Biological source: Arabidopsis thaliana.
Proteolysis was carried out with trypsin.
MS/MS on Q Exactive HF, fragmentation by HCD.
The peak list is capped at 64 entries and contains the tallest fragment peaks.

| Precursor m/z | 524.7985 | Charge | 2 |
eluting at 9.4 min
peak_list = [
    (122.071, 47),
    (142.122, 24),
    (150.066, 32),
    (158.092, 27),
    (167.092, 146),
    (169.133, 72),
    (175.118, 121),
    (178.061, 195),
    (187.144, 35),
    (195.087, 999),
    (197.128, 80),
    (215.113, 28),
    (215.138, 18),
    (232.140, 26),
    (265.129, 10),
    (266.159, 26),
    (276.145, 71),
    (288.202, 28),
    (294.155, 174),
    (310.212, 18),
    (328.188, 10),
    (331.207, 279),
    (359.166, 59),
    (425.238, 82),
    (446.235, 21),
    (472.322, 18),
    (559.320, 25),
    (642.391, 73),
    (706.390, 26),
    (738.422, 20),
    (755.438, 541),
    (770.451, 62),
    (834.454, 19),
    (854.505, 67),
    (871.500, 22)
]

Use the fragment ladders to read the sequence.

The precursor's neutral mass is 1047.582 Da, given m/z 524.7985 and charge 2+.

Series: y; read from: C-terminus; start: water plus a proton (19.018):
y1 175.118: +156.100 = R
y2 232.140: +57.022 = G
y3 331.207: +99.067 = V
y4 446.235: +115.028 = D
y5 559.320: +113.085 = L/I
y7 755.438: +196.118 = a gap that may be P + V (this step gives no order)
y8 854.505: +99.067 = V
From: last y ion; to: whole peptide (MH+); difference: 194.08 = a gap that may be G + H (this step gives no order)

We read the b series from the N-terminus, starting from a proton (1.007):
b2 195.087: +194.080 = a gap that may be G + H (this step gives no order)
b3 294.155: +99.068 = V

Together the steps give [194.080 Da]V[196.118 Da]LDVGR, with each open stretch written as its mass. Leu and Ile weigh the same, so both are written L.

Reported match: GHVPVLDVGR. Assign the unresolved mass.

- GH: calculated 194.080, observed 194.080
- PV: calculated 196.121, observed 196.118
Calculated mass 1047.583 Da; observed 1047.582 Da.

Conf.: 0.99
Fragment matches:
158.092,y1-NH3
167.092,a2
169.133,internal-VP-CO
175.118,y1
195.087,b2
197.128,internal-VP
215.113,y2-NH3
232.140,y2
266.159,a3
276.145,b3-H2O
294.155,b3
310.212,internal-PVL
328.188,internal-VLD
331.207,y3
425.238,internal-PVLD
446.235,y4
559.320,y5
755.438,y7
854.505,y8